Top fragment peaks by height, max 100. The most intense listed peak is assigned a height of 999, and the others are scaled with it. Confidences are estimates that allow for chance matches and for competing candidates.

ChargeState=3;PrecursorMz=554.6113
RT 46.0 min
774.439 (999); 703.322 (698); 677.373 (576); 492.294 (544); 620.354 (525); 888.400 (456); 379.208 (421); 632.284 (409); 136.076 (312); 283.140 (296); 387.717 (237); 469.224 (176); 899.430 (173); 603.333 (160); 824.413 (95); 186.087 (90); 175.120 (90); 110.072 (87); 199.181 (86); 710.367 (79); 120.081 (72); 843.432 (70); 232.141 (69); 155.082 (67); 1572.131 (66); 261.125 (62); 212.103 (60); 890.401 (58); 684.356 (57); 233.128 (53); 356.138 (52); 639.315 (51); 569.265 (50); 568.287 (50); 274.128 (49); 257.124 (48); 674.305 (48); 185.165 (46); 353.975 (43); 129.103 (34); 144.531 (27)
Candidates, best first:
* HAM[Oxidation]LYAANPGQLFGR, 99%
Modified residues: oxidation on M3 | Molecular formula: C74H112N22O20S | Calculated monoisotopic mass: 1660.8144 Da | Explained intensity: 87% | Cleavages seen: 11 of 14 | Protein's organism: Homo sapiens | Neutral mass: 1660.812 Da | Order not shown by the fragments: H1-M3, A7-N8
Fragment annotation:
110.072 → imm H
120.081 → imm F
136.076 → imm Y
155.082 → int PG
175.120 → y1
186.087 → int AN
212.103 → int NP
232.141 → y2
257.124 → int AAN
261.125 → int M[Oxidation]L
283.140 → int ANP
356.138 → b3
379.208 → y3
387.717 → y7^2
469.224 → b4
492.294 → y4
568.287 → b5-CH4SO
603.333 → y5-NH3
620.354 → y5
632.284 → b5
677.373 → y6
703.322 → b6
710.367 → b7-CH4SO
774.439 → y7
888.400 → b8

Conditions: Sampled organism(s): Homo sapiens. Fragmentation type: HCD.